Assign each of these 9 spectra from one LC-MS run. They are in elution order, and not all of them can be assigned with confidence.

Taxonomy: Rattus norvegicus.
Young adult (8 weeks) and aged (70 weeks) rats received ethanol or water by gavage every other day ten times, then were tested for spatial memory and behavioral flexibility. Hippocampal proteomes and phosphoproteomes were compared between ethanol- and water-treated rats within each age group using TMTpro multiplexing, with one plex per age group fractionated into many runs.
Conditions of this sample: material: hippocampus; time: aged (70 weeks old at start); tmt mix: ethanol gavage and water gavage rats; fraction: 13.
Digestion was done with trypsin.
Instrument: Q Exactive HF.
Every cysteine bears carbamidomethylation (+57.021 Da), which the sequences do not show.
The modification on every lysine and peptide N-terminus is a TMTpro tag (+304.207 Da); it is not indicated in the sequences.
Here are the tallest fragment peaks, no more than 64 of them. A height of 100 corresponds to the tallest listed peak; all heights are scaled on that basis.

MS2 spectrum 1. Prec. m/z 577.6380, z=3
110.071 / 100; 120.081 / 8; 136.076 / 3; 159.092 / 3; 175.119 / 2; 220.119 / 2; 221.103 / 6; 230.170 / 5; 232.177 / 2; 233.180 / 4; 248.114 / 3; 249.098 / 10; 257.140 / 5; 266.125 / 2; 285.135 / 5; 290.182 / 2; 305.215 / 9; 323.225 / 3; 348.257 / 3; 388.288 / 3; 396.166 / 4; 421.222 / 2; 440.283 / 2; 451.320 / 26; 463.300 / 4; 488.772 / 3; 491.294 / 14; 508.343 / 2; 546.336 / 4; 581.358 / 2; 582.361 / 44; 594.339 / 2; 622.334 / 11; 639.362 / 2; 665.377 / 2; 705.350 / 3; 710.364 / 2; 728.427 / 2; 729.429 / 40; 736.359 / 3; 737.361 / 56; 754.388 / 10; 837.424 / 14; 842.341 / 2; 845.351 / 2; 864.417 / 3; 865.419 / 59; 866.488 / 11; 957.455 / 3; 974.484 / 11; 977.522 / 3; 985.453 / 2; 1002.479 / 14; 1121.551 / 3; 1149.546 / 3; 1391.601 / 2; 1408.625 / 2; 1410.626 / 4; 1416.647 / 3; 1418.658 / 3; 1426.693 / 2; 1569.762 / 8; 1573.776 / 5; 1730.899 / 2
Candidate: WMDQHFMK
Reliability: near certain, 99%
Alternative assignments: nothing close
Annotated peaks:
- y1, 451.320
- y2, 582.361
- y3, 729.429
- y4, 866.488
- b1, 491.294
- b2, 622.334
- b3, 737.361
- b4, 865.419
- b5, 1002.479
- b6, 1149.546
- y5-17, 977.522
- b5-17, 985.453
- a1, 463.300
- a2, 594.339
- a4, 837.424
- a5, 974.484
- a6, 1121.551
- p, 1730.899
- internal HF-28, 257.140
- internal QH, 266.125
- internal HF, 285.135
- imm. H, 110.071
- imm. F, 120.081
- imm. W, 159.092
- tag ion, 305.215

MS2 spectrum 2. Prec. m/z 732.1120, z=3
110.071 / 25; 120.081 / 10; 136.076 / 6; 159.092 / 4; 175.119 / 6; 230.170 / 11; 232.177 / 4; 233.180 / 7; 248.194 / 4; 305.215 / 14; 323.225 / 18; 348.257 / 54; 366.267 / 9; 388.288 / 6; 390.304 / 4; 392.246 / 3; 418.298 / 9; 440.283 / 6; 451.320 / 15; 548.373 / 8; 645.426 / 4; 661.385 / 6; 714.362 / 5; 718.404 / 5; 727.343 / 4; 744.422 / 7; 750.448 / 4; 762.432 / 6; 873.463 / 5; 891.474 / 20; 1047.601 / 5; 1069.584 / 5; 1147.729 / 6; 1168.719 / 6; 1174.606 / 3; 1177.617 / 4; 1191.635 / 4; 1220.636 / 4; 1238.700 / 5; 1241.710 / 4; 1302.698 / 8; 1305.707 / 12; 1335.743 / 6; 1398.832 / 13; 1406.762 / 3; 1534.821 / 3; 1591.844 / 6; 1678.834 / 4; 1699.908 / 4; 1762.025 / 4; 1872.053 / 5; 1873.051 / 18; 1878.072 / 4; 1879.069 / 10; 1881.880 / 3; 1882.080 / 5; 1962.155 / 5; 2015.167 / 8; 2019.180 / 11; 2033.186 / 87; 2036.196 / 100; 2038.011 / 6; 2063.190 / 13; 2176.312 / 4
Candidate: SLLSNLDEIKK with a sodium ion in place of a proton (+21.982 Da) (unlocalised)
Reliability: long shot, 25%
Alternative assignments: nothing close
Annotated peaks:
- y1, 451.320
- y4, 1147.729
- b1, 392.246
- b7, 1047.601
- tag ion, 305.215

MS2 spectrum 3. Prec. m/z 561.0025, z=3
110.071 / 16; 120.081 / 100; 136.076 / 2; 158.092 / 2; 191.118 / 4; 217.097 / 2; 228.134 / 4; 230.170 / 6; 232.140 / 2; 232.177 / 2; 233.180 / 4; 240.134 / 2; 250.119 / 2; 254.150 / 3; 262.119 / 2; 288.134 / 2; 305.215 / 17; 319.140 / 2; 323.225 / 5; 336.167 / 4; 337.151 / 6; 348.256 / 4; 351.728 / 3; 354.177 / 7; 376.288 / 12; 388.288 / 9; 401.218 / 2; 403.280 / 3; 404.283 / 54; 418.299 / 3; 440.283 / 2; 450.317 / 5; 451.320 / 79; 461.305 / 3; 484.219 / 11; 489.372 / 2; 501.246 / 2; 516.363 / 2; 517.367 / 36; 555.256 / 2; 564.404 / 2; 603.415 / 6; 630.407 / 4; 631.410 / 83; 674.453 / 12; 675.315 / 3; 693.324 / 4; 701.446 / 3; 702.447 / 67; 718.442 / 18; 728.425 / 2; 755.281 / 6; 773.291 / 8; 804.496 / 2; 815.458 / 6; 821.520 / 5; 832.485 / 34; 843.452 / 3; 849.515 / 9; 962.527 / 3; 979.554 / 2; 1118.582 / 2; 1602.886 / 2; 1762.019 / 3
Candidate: VINAFND[Dehydrated]GLK
Reliability: likely, 70%
Alternative assignments: nothing close
Annotated peaks:
- y1, 451.320
- y2, 564.404
- y4, 718.442
- y5, 832.485
- y6, 979.554
- b1, 404.283
- b2, 517.367
- b3, 631.410
- b4, 702.447
- b5, 849.515
- y5-17, 815.458
- y6-17, 962.527
- a1, 376.288
- a2, 489.372
- a3, 603.415
- a4, 674.453
- a5, 821.520
- internal IN, 228.134
- internal FN, 262.119
- imm. F, 120.081
- tag ion, 305.215

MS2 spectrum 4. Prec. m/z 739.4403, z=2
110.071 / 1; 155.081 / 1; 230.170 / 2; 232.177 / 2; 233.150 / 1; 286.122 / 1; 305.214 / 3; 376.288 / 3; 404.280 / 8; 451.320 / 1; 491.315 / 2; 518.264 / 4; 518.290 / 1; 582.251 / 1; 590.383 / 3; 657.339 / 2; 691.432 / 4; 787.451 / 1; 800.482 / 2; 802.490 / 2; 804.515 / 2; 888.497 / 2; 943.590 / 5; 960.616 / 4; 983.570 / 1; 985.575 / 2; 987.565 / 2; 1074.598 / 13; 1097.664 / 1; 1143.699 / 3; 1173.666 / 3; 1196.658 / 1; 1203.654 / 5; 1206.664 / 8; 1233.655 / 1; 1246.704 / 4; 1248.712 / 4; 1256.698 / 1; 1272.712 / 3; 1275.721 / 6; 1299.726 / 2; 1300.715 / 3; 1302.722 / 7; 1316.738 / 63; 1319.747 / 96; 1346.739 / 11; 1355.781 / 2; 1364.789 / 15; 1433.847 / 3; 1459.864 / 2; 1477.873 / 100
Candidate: VSVTIRPGMTL
Reliability: very likely, 90%
Alternative assignments: nothing close
Annotated peaks:
- y2, 233.150
- y5, 518.264
- y7, 787.451
- y8, 888.497
- y9, 987.565
- y10, 1074.598
- b1, 404.280
- b2, 491.315
- b3, 590.383
- b4, 691.432
- b5, 804.515
- b6, 960.616
- y6-17, 657.339
- b6-17, 943.590
- b8-17, 1097.664
- a1, 376.288
- p, 1477.873
- tag ion, 305.214

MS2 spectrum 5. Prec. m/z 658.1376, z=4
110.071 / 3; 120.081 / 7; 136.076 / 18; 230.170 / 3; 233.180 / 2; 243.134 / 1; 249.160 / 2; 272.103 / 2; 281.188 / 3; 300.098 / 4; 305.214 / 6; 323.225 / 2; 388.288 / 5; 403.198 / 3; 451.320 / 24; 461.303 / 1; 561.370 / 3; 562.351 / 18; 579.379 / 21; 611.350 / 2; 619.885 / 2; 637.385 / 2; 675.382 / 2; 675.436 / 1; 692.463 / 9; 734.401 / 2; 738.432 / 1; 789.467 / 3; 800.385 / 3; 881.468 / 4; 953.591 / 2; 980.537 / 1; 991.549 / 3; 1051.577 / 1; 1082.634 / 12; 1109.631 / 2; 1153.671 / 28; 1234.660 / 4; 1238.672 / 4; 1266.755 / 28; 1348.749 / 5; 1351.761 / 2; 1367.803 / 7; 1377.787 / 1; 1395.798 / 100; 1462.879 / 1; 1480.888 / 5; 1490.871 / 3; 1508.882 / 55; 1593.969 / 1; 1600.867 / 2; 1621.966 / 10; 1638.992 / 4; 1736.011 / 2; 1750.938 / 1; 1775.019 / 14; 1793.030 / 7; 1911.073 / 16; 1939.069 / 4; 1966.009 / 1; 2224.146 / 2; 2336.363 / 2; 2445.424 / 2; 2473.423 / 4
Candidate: none found

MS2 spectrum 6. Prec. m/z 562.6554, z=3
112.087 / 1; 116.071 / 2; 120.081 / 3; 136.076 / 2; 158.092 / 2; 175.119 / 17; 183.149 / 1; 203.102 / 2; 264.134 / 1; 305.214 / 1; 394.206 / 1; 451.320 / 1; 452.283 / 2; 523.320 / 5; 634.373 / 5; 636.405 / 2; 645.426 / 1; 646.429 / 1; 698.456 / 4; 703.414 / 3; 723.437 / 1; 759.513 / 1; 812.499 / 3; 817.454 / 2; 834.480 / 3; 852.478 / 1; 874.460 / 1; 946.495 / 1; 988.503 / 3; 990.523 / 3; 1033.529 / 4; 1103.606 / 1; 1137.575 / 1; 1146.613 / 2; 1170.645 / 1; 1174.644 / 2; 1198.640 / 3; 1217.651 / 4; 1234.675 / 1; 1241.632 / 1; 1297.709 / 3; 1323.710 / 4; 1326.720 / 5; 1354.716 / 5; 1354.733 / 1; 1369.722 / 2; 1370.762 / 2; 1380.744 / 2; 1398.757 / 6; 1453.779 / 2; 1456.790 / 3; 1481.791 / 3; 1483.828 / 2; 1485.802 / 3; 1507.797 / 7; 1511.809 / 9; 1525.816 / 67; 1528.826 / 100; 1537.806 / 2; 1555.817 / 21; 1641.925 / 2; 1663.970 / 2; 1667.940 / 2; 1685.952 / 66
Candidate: FAISENPLVTLR plus a sodium ion in place of a proton (+21.982 Da), site not determined
Reliability: very likely, 90%
Alternative assignments: nothing close
Annotated peaks:
- y1, 175.119
- y6, 698.456
- y7, 812.499
- y11, 1234.675
- b1, 452.283
- b2, 523.320
- b3, 636.405
- b4, 723.437
- b5, 874.460
- b6, 988.503
- b8, 1198.640
- b9, 1297.709
- b10, 1398.757
- y1-17, 158.092
- y8-17, 946.495
- y9-17, 1033.529
- y10-17, 1146.613
- y11-17, 1217.651
- b10-18, 1380.744
- a8, 1170.645
- a10, 1370.762
- p, 1685.952
- imm. R-17, 112.087
- imm. F, 120.081
- tag ion, 305.214

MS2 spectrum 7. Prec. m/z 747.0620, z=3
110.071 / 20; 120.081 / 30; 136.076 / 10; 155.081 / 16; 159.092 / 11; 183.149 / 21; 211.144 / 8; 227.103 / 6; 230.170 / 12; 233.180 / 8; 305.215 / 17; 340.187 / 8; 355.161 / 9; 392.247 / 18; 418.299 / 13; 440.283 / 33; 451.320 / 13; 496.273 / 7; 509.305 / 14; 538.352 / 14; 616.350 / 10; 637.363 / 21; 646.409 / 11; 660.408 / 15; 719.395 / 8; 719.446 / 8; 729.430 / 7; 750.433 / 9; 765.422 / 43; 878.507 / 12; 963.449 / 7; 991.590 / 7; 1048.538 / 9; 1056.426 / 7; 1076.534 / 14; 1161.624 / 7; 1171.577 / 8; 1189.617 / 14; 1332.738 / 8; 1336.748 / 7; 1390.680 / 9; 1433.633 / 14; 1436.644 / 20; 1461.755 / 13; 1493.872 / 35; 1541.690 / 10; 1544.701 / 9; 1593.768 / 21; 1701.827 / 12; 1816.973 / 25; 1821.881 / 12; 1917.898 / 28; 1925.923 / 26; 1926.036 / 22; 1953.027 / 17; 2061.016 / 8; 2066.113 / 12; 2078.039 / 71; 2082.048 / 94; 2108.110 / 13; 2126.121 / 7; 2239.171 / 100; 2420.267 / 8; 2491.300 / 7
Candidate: unidentified

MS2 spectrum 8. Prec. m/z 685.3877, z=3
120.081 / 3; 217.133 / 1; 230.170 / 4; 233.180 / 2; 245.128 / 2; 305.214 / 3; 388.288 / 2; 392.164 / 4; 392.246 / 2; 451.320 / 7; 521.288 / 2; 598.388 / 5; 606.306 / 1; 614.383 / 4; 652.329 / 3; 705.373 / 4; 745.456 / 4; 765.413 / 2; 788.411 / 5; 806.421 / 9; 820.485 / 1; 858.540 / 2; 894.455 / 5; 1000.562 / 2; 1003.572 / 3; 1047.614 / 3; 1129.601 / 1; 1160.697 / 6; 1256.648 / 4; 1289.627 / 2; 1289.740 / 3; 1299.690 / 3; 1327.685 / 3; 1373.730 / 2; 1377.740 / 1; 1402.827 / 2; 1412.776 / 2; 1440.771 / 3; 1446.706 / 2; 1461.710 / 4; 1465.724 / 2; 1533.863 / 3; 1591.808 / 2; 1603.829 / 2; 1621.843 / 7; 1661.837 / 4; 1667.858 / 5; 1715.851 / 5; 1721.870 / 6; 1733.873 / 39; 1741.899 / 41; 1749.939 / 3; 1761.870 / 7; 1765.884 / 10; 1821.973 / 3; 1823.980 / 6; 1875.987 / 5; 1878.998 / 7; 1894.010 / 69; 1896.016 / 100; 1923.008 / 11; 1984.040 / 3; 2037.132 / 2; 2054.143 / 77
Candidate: no reliable match

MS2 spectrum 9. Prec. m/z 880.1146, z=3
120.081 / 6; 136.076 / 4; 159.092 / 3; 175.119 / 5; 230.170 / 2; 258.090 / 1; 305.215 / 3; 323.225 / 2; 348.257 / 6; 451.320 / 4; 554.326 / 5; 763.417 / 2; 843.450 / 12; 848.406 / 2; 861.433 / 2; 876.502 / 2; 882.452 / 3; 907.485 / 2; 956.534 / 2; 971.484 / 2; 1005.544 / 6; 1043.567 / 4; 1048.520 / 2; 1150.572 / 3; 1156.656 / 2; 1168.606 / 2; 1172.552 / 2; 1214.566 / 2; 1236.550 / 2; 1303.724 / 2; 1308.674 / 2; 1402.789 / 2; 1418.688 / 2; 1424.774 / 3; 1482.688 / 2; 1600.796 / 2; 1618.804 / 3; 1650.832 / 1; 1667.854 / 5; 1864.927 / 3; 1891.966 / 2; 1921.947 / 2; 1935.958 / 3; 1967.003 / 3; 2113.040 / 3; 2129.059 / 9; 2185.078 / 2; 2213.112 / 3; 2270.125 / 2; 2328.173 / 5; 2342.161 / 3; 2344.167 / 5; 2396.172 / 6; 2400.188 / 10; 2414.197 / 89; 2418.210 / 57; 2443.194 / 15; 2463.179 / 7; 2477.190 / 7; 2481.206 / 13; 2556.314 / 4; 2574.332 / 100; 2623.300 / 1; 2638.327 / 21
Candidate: GM[Oxidation]YGIENEVFLSLPCILNAR plus a sodium ion in place of a proton (+21.982 Da), site not determined
Reliability: toss-up, 40%
Alternative assignments: nothing close
Annotated peaks:
- y1, 175.119
- y7, 843.450
- y8, 956.534
- y9, 1043.567
- y10, 1156.656
- y11, 1303.724
- y12, 1402.789
- y14, 1667.854
- y17, 1967.003
- b6, 971.484
- b8, 1236.550
- b10, 1482.688
- y14-17, 1650.832
- y16-18, 1891.966
- y18-17, 2113.040
- y19-64, 2213.112
- b6-64, 907.485
- b8-64, 1172.552
- b10-64, 1418.688
- b12-64, 1618.804
- p, 2638.327
- imm. F, 120.081
- imm. Y, 136.076
- tag ion, 305.215